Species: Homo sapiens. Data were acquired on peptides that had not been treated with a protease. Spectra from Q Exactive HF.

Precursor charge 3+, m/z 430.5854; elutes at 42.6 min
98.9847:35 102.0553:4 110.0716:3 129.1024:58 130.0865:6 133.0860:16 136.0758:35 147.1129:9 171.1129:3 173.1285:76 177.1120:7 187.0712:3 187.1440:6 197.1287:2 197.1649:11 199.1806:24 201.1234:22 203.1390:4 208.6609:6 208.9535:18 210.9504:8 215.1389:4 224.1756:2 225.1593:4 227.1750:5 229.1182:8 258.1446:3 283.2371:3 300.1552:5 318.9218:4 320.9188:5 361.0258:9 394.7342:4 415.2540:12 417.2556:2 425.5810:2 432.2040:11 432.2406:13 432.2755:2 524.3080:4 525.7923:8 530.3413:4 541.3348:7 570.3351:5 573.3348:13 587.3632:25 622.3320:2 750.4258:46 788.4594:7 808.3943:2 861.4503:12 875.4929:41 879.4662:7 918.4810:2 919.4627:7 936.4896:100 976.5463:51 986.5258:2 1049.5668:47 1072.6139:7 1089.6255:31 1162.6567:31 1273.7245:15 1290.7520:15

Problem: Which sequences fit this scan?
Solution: SLLTSSKGQLQK
Posterior probability: 0.99

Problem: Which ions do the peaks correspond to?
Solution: 147.1129 = y1; 573.3348 = y5; 788.4594 = y7; 394.7342 = y7^2; 875.4929 = y8; 976.5463 = y9; 1089.6255 = y10; 201.1234 = b2; 415.2540 = b4; 129.1024 = y1-H2O; 130.0865 = y1-NH3; 258.1446 = y2-NH3; 173.1285 = a2

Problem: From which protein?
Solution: Perilipin-2 (PLIN2, Q99541), residues 369 to 380.

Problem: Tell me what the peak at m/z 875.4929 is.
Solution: For m/z 875.4929, the assignment is y8: the last 8 residues (SSKGQLQK), charge 1+.